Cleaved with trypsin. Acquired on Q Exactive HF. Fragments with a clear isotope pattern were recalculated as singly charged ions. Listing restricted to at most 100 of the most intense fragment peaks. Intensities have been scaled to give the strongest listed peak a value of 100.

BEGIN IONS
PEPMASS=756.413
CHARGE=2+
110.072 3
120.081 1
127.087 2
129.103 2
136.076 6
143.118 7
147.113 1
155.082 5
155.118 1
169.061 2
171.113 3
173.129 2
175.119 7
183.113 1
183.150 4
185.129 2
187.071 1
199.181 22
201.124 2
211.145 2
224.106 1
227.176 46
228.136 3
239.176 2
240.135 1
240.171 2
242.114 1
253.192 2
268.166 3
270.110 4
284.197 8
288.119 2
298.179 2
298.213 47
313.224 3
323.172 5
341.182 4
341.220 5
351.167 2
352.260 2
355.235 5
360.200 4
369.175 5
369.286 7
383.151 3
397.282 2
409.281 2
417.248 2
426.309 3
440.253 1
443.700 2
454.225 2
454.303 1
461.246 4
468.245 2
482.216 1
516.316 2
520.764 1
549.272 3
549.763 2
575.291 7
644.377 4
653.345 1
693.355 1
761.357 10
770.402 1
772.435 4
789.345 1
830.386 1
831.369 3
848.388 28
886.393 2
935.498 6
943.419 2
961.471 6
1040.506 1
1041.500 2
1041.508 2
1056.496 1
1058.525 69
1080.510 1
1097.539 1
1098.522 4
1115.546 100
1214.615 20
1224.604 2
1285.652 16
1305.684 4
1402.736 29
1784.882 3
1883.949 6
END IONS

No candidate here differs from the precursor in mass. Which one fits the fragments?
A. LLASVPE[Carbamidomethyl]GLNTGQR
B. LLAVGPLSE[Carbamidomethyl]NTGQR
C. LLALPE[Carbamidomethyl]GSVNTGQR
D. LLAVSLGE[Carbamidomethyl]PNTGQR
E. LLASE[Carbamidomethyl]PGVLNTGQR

Candidate B. Ion matches (b and y): 8 for A, 15 for B, 8 for C, 10 for D and 8 for E.

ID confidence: fairly confident
Explained peaks: internal GP-CO (127.087) | internal AV-CO (143.118) | internal GP (155.082) | internal AV (171.113) | internal LS-CO (173.129) | y1 (175.119) | internal LS-H2O (183.113) | internal PL-CO (183.150) | internal LA (185.129) | a2 (199.181) | internal LS (201.124) | internal PL (211.145) | b2 (227.176) | internal AVG (228.136) | internal GPL (268.166) | internal LAV (284.197) | internal PLS (298.179) | b3 (298.213) | internal LAVG (341.220) | y3 (360.200) | a4 (369.286) | b4 (397.282) | a5 (426.309) | b5 (454.303) | y4 (461.246) | y9-H2O++ (520.764) | y10-H2O++ (549.272) | y10-NH3++ (549.763) | y5 (575.291) | y6 (761.357) | y7 (848.388) | y8 (961.471) | y9-H2O (1040.506) | y9-NH3 (1041.500) | y9 (1058.525) | y10-H2O (1097.539) | y10-NH3 (1098.522) | y10 (1115.546) | y11 (1214.615) | y12 (1285.652)